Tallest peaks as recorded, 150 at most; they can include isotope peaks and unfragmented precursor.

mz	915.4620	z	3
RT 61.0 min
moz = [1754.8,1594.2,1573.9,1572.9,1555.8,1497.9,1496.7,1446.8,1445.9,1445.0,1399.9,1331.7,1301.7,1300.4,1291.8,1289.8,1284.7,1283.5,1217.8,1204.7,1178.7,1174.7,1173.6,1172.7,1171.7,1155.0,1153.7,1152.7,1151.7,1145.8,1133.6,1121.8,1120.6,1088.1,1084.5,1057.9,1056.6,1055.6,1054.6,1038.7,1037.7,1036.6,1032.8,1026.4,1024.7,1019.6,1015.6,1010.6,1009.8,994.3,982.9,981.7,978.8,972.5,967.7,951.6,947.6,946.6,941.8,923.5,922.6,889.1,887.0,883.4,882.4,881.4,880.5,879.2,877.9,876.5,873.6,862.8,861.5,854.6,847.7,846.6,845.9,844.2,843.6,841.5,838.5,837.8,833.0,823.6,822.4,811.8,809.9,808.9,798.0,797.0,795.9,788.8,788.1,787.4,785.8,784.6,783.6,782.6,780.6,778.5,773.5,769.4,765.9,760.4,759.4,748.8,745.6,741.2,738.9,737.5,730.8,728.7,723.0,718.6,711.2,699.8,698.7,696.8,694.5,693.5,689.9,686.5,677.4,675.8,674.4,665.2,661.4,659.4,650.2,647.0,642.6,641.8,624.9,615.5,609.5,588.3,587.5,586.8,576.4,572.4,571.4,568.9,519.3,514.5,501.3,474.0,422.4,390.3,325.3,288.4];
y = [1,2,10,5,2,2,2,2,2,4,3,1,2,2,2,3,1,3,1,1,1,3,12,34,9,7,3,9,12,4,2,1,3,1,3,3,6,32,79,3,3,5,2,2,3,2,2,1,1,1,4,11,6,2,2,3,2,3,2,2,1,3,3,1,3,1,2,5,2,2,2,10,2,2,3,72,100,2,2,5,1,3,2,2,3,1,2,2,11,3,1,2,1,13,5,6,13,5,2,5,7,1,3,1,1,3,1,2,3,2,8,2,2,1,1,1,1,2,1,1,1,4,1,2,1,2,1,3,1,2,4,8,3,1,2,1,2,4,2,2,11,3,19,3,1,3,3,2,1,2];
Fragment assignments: 514.5 (y4+); 571.4 (y5+ +G); 686.5 (y6+ +N[+0.9840]); 783.6 (y7+ +P); 946.6 (y8+ +Y); 474.0 (y8++); 1172.7 (y10+ +PE); 1399.9 (y12+ +VQ); 845.9 (y15++ +PPP); 773.5 (b7+); 1054.6 (b10+ +PAL); 1151.7 (b11+ +P); 624.9 (b12++ +P); 1445.0 (b14+ +PV); 1572.9 (b15+ +Q); 787.4 (b15++); 981.7 (b18++ +PEY); 923.5 (b9-H2O+); 1036.6 (b10-H2O+); 572.4 (y5+ iso1); 784.6 (y7+ iso1); 947.6 (y8+ iso1); 1037.7 (b10-H2O+ iso1); 1055.6 (b10+ iso1); 1152.7 (b11+ iso1); 1173.6 (y10+ iso1); 1445.9 (b14+ iso1)
Sequences that fit:
1) YSLGNHTPALPPPVQPEYPN[+0.9840]GPEIR, 98%
Calculated monoisotopic mass: 2743.3606 Da
Mass error: +1.3 ppm
Intensity explained: 48%
Bond coverage: 12 of 24
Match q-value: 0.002
Observed mass: 2743.364 Da
Order not fixed by the main ion series: Y1-T7, P8-L10, P16-E17, P22-R25

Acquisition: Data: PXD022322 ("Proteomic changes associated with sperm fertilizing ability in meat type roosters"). Species sampled: Gallus gallus. The sample: material: spermatozoa. The enzyme used for digestion was trypsin. These spectra were measured on LTQ Orbitrap Velos. Expect fragment mass errors of up to 0.5 m/z.